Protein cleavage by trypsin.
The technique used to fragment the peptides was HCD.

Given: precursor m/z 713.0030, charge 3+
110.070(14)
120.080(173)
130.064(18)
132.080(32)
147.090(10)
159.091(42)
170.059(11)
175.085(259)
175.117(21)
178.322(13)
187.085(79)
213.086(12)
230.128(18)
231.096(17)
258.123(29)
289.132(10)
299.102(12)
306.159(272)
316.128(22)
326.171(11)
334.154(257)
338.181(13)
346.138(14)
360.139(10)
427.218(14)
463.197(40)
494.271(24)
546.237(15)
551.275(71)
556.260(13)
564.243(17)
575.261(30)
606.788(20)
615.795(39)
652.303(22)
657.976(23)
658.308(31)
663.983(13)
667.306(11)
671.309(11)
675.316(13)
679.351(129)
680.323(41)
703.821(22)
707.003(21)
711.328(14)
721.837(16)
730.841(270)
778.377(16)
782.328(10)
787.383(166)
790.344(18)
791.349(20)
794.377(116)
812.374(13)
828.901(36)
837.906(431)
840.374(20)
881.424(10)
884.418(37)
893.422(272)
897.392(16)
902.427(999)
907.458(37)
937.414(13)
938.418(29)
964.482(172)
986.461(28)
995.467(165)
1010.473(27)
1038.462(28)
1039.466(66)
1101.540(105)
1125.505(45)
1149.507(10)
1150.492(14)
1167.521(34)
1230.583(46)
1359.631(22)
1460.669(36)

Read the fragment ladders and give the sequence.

Precursor m/z 713.0030 at 3+ works out to 2135.987 Da neutral mass.

y series, C-terminal residue first, counted from water plus a proton (19.018):
y1 175.117: +156.099 = R
y2 338.181: +163.064 = Y
y? 494.271: +156.090 = a gap that could be R, or G + V
y? 679.351: +185.080 = a gap that could be A + N, or G + Q
y? 794.377: +115.026 = D
y? 907.458: +113.081 = L/I
y? 964.482: +57.024 = G
y? 1101.540: +137.058 = H
y? 1230.583: +129.043 = E
y? 1359.631: +129.048 = E
y? 1460.669: +101.038 = T
MH+ exceeds the last y ion by 676.33, corresponding to an open gap

Start at 1.007 (a proton) and follow the b series from the N-terminus:
b2 334.154: +333.147 = a gap that could be F + W
b3 463.197: +129.043 = E
b4 564.243: +101.046 = T
b6 778.377: +214.134 = a gap that could be L/I + T

From b 564.243, y 1460.669 and the neutral mass: 113.09 = L/I

From these steps alone: <gap 333.147>ETLTEEHGLD<gap 185.080><gap 156.090>YR. L = Leu or Ile.

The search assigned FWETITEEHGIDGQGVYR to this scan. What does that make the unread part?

Gap 333.147 -> FW (333.148)
Gap 185.080 -> GQ (185.080)
Gap 156.090 -> GV (156.090)
Whole peptide: calculated 2135.991 Da, measured 2135.987.

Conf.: 0.99
Fragment ions:
902.427 → y(16)²⁺
837.906 → y(15)²⁺
306.159 → a(2)
893.422 → y(16)-H2O²⁺
730.841 → y(13)²⁺
334.154 → b(2)
120.080 → F immonium
964.482 → y(9)
787.383 → y(14)²⁺
995.467 → y(17)²⁺
679.351 → y(6)
794.377 → y(7)
1101.540 → y(10)
551.275 → y(10)²⁺
1230.583 → y(11)
159.091 → W immonium
680.323 → y(12)²⁺
463.197 → b(3)
615.795 → y(11)²⁺
907.458 → y(8)
828.901 → y(15)-H2O²⁺
1460.669 → y(13)
986.461 → y(17)-H2O²⁺
494.271 → y(4)
316.128 → int. WE
1359.631 → y(12)
175.117 → y(1)
707.003 → precursor-H2O³⁺
606.788 → y(11)-H2O²⁺
231.096 → int. ET
564.243 → b(4)
721.837 → y(13)-H2O²⁺
778.377 → b(6)
546.237 → b(4)-H2O
110.070 → H immonium
338.181 → y(2)
663.983 → y(17)³⁺
213.086 → int. ET-H2O
671.309 → y(12)-H2O²⁺
360.139 → int. TEE